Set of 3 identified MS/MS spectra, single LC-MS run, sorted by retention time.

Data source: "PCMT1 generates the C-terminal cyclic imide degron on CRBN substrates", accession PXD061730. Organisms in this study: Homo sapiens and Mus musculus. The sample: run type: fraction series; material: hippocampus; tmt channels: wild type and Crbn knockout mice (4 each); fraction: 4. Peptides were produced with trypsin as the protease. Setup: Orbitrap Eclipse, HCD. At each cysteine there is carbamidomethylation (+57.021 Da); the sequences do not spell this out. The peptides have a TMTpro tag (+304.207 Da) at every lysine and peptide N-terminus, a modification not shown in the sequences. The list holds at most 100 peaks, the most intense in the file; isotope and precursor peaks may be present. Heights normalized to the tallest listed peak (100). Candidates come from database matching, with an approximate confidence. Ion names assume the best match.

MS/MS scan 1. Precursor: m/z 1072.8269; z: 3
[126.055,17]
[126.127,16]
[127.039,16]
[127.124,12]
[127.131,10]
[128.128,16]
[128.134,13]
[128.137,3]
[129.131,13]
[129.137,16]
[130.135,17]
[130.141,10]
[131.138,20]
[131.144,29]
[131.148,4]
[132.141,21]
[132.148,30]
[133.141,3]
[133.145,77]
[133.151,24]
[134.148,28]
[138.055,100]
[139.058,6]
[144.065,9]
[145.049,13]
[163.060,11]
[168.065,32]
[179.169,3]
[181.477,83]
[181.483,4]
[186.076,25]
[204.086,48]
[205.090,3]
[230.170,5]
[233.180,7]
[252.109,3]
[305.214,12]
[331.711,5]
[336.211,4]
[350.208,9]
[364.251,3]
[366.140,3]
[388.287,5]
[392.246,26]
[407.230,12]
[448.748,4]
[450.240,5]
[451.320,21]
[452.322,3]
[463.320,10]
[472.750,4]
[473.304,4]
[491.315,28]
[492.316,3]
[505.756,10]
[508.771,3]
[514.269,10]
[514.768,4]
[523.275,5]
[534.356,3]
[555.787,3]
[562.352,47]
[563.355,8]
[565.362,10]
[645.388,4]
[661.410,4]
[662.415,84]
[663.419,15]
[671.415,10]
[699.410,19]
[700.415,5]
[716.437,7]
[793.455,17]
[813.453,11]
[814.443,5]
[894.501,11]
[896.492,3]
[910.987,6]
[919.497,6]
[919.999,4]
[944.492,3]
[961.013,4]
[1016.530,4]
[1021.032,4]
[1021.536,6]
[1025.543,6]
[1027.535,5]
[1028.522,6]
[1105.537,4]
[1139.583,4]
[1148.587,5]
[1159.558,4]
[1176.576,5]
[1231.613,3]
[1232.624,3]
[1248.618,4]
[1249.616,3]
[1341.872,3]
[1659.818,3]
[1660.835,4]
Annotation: 451.320: y1 +K | 565.362: y2 +N | 662.415: y3 +P | 331.711: y3²⁺ | 793.455: y4 +M | 894.501: y5 +T | 1025.543: y6 +M | 1139.583: y7 +N | 392.246: b1 +S | 491.315: b2 +V | 562.352: b3 +A | 699.410: b4 +H | 350.208: b4²⁺ | 813.453: b5 +N | 407.230: b5²⁺ | 944.492: b6 +M | 472.750: b6²⁺ | 523.275: b7²⁺ +T | 1176.576: b8 +M | 645.388: y3-NH3 | 473.304: b2-H2O | 1027.535: b7-H2O | 1028.522: b7-NH3 | 514.269: b7-H2O²⁺ | 1159.558: b8-NH3 | 364.251: a1 | 463.320: a2 | 534.356: a3 | 671.415: a4 | 1148.587: a8 | 138.055: HexNAc fragment oxonium | 144.065: HexNAc fragment oxonium | 168.065: HexNAc-2H2O oxonium | 186.076: HexNAc-H2O oxonium | 204.086: HexNAc oxonium | 366.140: HexHexNAc oxonium | 919.497: Y0²⁺ | 1021.032: Y1²⁺ | 252.109: HN internal | 305.214: cleaved tag | 126.127: reporter ion | 127.124: reporter ion | 127.131: reporter ion | 128.128: reporter ion | 128.134: reporter ion | 128.137: reporter ion | 129.131: reporter ion | 129.137: reporter ion | 130.135: reporter ion | 130.141: reporter ion | 131.138: reporter ion | 131.144: reporter ion | 131.148: reporter ion | 132.141: reporter ion | 132.148: reporter ion | 133.141: reporter ion | 133.145: reporter ion | 133.151: reporter ion | 134.148: reporter ion | 139.058: HexNAc fragment oxonium 13C | 205.090: HexNAc oxonium 13C | 452.322: y1 13C | 492.316: b2 13C | 514.768: b7-H2O²⁺ 13C | 563.355: b3 13C | 663.419: y3 13C | 700.415: b4 13C | 919.999: Y0²⁺ 13C | 1021.536: Y1²⁺ 13C
Likeliest peptide: SVAHN[Glycan:HexNAc2Hex6]MTMPNK (prob. 90%)

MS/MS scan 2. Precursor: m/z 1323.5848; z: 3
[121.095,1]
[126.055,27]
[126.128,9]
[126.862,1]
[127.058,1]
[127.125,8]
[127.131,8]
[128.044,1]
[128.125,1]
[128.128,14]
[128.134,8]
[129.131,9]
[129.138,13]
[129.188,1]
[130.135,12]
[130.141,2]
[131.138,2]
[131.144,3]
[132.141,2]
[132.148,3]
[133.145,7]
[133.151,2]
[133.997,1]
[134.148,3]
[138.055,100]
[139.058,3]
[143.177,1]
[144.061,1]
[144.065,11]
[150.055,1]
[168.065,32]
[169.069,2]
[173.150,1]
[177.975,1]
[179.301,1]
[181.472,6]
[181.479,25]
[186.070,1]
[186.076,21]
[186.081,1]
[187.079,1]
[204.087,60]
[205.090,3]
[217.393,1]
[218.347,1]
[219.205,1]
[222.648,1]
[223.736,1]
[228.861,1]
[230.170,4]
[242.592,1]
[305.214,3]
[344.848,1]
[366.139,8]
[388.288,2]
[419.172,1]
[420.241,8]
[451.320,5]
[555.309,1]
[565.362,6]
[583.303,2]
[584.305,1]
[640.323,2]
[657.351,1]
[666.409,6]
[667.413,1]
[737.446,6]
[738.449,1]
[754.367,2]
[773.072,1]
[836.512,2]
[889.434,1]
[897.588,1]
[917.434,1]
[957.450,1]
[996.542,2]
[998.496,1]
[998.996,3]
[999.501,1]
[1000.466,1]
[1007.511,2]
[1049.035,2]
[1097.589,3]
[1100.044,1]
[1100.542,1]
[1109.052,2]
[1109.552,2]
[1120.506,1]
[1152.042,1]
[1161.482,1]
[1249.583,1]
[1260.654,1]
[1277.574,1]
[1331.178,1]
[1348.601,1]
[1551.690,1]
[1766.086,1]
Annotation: 451.320: y1 +K | 565.362: y2 +N | 666.409: y3 +T | 737.446: y4 +A | 836.512: y5 +V | 996.542: y6 +C | 1097.589: y7 +T | 1260.654: y8 +Y | 420.241: b1 +D | 583.303: b2 +Y | 640.323: b3 +G | 754.367: b4 +N | 917.434: b5 +Y | 1277.574: b8 +TCV | 1000.466: b6-H2O | 1161.482: b7-NH3 | 889.434: a5 | 1249.583: a8 | 138.055: HexNAc fragment oxonium | 144.065: HexNAc fragment oxonium | 168.065: HexNAc-2H2O oxonium | 186.076: HexNAc-H2O oxonium | 204.087: HexNAc oxonium | 366.139: HexHexNAc oxonium | 1007.511: Y0²⁺ | 1109.052: Y1²⁺ | 305.214: cleaved tag | 126.128: reporter ion | 127.125: reporter ion | 127.131: reporter ion | 128.125: reporter ion | 128.128: reporter ion | 128.134: reporter ion | 129.131: reporter ion | 129.138: reporter ion | 130.135: reporter ion | 130.141: reporter ion | 131.138: reporter ion | 131.144: reporter ion | 132.141: reporter ion | 132.148: reporter ion | 133.145: reporter ion | 133.151: reporter ion | 134.148: reporter ion | 139.058: HexNAc fragment oxonium 13C | 169.069: HexNAc-2H2O oxonium 13C | 187.079: HexNAc-H2O oxonium 13C | 205.090: HexNAc oxonium 13C | 584.305: b2 13C | 667.413: y3 13C | 738.449: y4 13C | 1109.552: Y1²⁺ 13C
Likeliest peptide: DYGNYTCVATNK plus an N-glycan near 1955 Da; its composition is open (prob. 90%)

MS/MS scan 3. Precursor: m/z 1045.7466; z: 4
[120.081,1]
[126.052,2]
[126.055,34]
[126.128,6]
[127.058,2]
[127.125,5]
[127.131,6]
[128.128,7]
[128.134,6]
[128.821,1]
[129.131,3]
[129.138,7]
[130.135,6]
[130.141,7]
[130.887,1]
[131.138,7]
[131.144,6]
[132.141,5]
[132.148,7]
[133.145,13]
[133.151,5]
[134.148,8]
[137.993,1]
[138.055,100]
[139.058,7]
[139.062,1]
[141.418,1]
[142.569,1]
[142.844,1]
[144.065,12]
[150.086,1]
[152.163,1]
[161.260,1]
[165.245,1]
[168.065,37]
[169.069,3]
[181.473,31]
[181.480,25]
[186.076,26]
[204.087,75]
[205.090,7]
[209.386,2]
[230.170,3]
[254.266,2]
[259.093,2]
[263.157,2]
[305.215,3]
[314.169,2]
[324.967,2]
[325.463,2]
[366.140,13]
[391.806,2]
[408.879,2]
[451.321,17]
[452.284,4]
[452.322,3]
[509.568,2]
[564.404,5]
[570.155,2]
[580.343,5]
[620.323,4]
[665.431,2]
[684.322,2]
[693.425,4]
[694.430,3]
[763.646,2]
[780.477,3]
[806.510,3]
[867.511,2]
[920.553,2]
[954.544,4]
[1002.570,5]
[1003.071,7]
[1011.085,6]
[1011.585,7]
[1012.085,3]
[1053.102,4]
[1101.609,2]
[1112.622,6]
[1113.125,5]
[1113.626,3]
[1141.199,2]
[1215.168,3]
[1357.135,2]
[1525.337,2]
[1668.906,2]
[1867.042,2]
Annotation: 451.321: y1 +K | 564.404: y2 +L | 780.477: y4 +SE | 867.511: y5 +S | 954.544: y6 +S | 1101.609: y7 +F | 452.284: b1 +F | 580.343: b2 +Q | 693.425: b3 +L | 806.510: b4 +L | 920.553: b5 +N | 665.431: a3 | 138.055: HexNAc fragment oxonium | 144.065: HexNAc fragment oxonium | 168.065: HexNAc-2H2O oxonium | 186.076: HexNAc-H2O oxonium | 204.087: HexNAc oxonium | 366.140: HexHexNAc oxonium | 1011.085: Y0²⁺ | 1112.622: Y1²⁺ | 120.081: immonium F | 305.215: cleaved tag | 126.128: reporter ion | 127.125: reporter ion | 127.131: reporter ion | 128.128: reporter ion | 128.134: reporter ion | 129.131: reporter ion | 129.138: reporter ion | 130.135: reporter ion | 130.141: reporter ion | 131.138: reporter ion | 131.144: reporter ion | 132.141: reporter ion | 132.148: reporter ion | 133.145: reporter ion | 133.151: reporter ion | 134.148: reporter ion | 139.058: HexNAc fragment oxonium 13C | 169.069: HexNAc-2H2O oxonium 13C | 205.090: HexNAc oxonium 13C | 452.322: y1 13C | 694.430: b3 13C | 1011.585: Y0²⁺ 13C | 1012.085: Y0²⁺ 13C2 | 1113.125: Y1²⁺ 13C | 1113.626: Y1²⁺ 13C2
Likeliest peptide: FQLLNFSSSELK plus an N-glycan near 2159 Da; its composition is open (prob. 90%)